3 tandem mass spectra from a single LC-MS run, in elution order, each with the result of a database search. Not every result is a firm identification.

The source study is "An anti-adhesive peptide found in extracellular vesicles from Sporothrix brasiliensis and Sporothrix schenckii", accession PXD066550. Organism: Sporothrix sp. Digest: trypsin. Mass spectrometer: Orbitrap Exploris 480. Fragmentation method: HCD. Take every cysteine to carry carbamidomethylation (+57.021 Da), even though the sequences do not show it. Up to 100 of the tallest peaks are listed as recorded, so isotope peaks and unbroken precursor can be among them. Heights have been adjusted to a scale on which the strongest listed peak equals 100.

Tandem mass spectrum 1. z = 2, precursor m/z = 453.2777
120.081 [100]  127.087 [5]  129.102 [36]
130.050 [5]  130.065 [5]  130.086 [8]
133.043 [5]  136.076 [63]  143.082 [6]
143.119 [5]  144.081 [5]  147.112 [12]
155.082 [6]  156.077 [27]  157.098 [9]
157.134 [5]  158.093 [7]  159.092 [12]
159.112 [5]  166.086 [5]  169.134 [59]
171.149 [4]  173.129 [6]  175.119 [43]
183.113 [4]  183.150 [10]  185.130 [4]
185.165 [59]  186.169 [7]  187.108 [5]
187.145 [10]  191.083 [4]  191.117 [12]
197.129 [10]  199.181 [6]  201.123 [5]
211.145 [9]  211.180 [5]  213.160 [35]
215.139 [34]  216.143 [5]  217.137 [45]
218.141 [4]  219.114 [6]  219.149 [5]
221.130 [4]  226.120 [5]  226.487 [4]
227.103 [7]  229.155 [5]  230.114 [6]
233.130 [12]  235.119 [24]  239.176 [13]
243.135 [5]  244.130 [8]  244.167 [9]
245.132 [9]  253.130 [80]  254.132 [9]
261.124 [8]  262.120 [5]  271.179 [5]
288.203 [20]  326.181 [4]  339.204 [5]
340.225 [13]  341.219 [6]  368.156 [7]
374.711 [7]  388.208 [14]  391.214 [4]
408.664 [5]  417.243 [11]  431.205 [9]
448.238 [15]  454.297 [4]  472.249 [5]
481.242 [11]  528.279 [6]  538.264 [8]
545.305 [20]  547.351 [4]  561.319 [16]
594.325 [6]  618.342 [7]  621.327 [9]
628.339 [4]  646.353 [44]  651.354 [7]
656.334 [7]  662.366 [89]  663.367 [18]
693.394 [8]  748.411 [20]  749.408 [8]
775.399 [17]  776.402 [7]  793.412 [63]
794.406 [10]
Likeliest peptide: LVVIIDPH
How sure: very strong, 99%
Cleavage: one end was not made by the enzyme
Fragment ions: 156.077 [y(1)+], 185.165 [a(2)+], 186.169 [a(2)+ iso1], 213.160 [b(2)+], 235.119 [y(2)-H2O+], 253.130 [y(2)+], 254.132 [y(2)+ iso1], 368.156 [y(3)+], 481.242 [y(4)+], 594.325 [y(5)+], 693.394 [y(6)+]

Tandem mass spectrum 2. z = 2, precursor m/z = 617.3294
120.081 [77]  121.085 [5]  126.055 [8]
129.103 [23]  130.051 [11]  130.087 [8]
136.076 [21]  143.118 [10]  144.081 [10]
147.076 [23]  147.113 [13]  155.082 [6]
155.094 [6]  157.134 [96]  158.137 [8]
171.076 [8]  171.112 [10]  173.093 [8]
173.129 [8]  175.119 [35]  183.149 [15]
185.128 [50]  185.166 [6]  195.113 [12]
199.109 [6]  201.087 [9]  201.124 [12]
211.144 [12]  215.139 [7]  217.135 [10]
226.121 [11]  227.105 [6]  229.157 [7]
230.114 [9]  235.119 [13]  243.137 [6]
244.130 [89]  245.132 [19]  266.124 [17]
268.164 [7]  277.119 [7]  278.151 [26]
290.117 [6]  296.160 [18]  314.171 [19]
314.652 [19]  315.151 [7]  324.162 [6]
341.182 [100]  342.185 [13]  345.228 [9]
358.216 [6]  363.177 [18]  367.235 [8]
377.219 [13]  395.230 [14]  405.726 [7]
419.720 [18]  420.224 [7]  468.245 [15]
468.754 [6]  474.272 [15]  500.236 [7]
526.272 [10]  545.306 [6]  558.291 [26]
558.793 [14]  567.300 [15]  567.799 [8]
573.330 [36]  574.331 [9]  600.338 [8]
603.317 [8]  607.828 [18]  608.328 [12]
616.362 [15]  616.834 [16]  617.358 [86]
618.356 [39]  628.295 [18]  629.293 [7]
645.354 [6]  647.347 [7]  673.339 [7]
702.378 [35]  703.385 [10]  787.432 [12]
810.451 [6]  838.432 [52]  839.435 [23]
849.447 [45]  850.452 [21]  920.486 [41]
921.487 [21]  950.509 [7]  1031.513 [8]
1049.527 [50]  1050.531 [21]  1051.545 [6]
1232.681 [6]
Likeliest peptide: no confident match

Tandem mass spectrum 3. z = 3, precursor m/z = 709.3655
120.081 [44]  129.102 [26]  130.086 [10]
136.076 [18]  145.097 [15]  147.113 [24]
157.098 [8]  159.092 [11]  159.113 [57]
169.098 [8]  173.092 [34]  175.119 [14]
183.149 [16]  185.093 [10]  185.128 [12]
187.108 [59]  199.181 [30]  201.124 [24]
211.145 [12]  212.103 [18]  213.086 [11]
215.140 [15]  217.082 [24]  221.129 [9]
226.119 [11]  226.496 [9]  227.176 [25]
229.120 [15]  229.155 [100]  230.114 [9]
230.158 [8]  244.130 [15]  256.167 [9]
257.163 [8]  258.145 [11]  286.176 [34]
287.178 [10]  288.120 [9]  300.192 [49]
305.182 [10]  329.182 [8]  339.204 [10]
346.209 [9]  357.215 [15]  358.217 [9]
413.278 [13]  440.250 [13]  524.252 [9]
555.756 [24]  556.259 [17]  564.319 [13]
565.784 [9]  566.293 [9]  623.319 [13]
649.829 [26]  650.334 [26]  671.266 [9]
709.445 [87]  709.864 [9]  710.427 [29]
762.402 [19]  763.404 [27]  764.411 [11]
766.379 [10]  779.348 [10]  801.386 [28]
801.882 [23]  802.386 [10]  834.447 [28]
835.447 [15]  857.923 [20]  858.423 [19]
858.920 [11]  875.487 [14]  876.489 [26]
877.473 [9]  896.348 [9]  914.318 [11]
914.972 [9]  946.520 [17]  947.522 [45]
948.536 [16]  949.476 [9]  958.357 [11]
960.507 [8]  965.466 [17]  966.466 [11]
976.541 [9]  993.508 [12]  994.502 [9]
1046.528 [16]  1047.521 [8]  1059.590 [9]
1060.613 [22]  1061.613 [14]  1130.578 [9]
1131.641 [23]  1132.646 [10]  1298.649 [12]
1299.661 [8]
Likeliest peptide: DSLHAVINDLPDPNYATLR with an M+2 precursor
How sure: strong, 90%
Fragment ions: 136.076 [imm Y], 175.119 [y(1)+], 524.252 [b(5)+], 623.319 [b(6)+], 834.447 [y(7)+], 835.447 [y(7)+ iso1], 949.476 [y(8)+], 965.466 [b(9)+], 966.466 [b(9)+ iso1], 1046.528 [y(9)+]